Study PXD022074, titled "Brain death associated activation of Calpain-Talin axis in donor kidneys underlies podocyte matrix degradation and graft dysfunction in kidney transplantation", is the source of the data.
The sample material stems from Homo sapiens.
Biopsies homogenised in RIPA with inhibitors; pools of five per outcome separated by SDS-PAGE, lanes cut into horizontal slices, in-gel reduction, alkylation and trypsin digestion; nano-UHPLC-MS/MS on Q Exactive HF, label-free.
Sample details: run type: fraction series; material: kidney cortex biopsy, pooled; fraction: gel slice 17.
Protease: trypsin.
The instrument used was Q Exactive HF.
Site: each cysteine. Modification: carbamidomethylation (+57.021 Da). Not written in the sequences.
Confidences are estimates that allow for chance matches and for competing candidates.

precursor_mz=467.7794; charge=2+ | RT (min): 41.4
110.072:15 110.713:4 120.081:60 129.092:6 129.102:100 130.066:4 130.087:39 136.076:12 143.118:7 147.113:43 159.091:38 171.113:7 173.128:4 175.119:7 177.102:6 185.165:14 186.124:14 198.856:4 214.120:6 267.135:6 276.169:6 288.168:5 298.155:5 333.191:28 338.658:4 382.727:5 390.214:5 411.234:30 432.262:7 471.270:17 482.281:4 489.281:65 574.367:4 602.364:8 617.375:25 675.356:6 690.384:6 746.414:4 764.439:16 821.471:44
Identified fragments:
129.102,y1-H2O
489.281,y4
120.081,imm. F
821.471,y7
147.113,y1
130.087,y1-NH3
159.091,imm. W
411.234,y7(2+)
333.191,y2
617.375,y5
471.270,y4-H2O
764.439,y6
186.124,internal KG
602.364,b6
143.118,a2
432.262,y3
171.113,b2
276.169,internal FK
390.214,internal GFKG
382.727,y6(2+)
574.367,a6
Ranking:
#1 LGFKGVWK (high, 99%)
PTMs: none
Mass error: +0.7 ppm
Bond coverage: 7 of 7
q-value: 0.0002
Species: Homo sapiens